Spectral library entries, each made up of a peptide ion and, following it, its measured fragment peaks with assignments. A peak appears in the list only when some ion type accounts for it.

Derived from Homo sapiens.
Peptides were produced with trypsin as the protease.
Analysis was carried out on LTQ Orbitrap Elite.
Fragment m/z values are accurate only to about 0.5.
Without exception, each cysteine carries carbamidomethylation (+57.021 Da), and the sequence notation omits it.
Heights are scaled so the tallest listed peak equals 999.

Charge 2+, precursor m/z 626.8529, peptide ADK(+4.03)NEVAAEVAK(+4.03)
222.0 42 y2
319.2 29 b3
416.2 65 b4-NH3
433.2 120 b4
434.1 28 b4 isotope
450.1 97 y4
521.3 113 y5
533.7 772 y10^2+
562.2 182 b5
591.3 183 y11^2+
592.3 445 y6
618.0 999 precursor-H2O^2+
661.3 106 b6
691.4 305 y7
692.4 108 y7 isotope
714.5 26 b7-H2O
732.3 63 b7
733.4 28 b7 isotope
820.5 320 y8
821.6 94 y8 isotope
917.4 31 y9-NH3
932.4 72 b9
934.5 669 y9
935.5 230 y9 isotope
1014.5 28 b10-NH3
1031.5 91 b10
1102.5 57 b11
Confidence: 99%

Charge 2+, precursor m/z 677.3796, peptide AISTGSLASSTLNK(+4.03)
247.3 37 y2-H2O
272.2 117 b3
378.3 85 y3
412.3 64 b5-H2O
430.2 69 b5
479.3 295 y4
499.4 217 b6-H2O
566.4 373 y5
576.4 391 y12-H2O^2+
585.4 666 y12^2+
653.4 987 y6
724.5 999 y7
770.4 105 b9-H2O
837.6 355 y8
924.7 211 y9
958.5 123 b11-H2O
963.5 112 y10-H2O
981.6 349 y10
982.6 69 y10 isotope
1071.6 99 b12-H2O
1082.8 226 y11
1083.8 67 y11 isotope
1151.7 92 y12-H2O
1169.7 544 y12
1170.7 134 y12 isotope
1203.7 108 b13
1204.7 71 b13 isotope
Confidence: 99%